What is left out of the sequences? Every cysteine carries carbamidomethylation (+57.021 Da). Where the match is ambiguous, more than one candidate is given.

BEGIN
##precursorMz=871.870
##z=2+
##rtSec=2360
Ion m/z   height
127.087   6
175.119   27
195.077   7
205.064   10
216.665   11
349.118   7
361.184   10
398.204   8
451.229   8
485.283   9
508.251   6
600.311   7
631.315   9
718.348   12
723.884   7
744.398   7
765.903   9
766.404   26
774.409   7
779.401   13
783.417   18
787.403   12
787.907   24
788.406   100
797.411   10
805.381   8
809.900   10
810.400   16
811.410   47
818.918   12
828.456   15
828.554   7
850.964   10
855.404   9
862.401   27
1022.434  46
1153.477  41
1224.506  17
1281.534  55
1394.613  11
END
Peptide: GM[+15.9949]GSLGAMCGSSGNVADR
Chance of being right: 99%
Theoretical neutral mass: 1741.7182 Da
Matched intensity: 41%
Backbone bonds with an ion: 12 of 17
Measured neutral mass: 1741.725 Da
Residues whose order the peaks leave open: G1-M2, G3-S4, G13-V15, A16-D17
Ion assignments: y1 = 175.119; y3 = 361.184; y6 = 631.315; y7 = 718.348; y8 = 805.381; y9 = 862.401; y10 = 1022.434; y11 = 1153.477; y12 = 1224.506; y13 = 1281.534; y14 = 1394.613; b2 = 205.064; b4 = 349.118; b5-64 = 398.204

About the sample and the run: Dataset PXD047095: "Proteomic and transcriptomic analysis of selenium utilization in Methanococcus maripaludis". Sample: Methanococcus maripaludis. Sample details: strain: JJ (DSM 2067); genome: CP026606; material: cells; medium: McSe medium. The sample was digested using trypsin. MS/MS on Q Exactive, fragmentation by HCD.